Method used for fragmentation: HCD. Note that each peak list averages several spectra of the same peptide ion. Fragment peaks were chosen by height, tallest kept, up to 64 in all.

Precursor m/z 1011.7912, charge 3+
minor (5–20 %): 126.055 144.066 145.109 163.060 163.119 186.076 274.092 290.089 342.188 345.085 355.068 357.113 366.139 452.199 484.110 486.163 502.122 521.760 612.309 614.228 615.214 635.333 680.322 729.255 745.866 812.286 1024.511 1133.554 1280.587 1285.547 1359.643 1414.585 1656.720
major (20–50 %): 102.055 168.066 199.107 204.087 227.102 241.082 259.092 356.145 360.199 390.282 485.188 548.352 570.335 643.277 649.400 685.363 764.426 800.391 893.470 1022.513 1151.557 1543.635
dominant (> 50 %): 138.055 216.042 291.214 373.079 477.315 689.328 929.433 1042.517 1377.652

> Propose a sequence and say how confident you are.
{"(+144.10)-SQPIDDEIY(+79.97)EELPEEEEDTASVK(+144.10)": "high, 99%"}

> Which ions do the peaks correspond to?
291.214: y1, 1042.517: b8, 216.042: Y(ph) immonium, 1377.652: y11, 929.433: b7, 689.328: y11++, 477.315: y3, 373.079: internal Y(+79.97)E, 227.102: internal PE, 649.400: y5, 356.145: internal PEE, 685.363: b5, 764.426: y6, 570.335: b4, 360.199: b2, 893.470: y7, 548.352: y4, 390.282: y2, 199.107: internal PE-CO, 800.391: b6, 259.092: internal EE, 485.188: internal PEEE, 1543.635: b11, 241.082: internal EE-H2O, 102.055: E immonium, 1022.513: y8, 1151.557: y9, 1285.547: b9, 680.322: y11-H2O++, 614.228: internal PEEEE, 729.255: internal PEEEED, 1280.587: y10, 502.122: internal Y(+79.97)EE, 1024.511: b8-H2O, 1656.720: b12, 145.109: cleaved tag, 1414.585: b10, 486.163: internal EIY(+79.97), 615.214: internal EIY(+79.97)E, 745.866: y12++, 1359.643: y11-H2O, 484.110: internal Y(+79.97)EE-H2O, 355.068: internal Y(+79.97)E-H2O, 342.188: b2-H2O, 345.085: internal Y(+79.97)E-CO, 1133.554: y9-H2O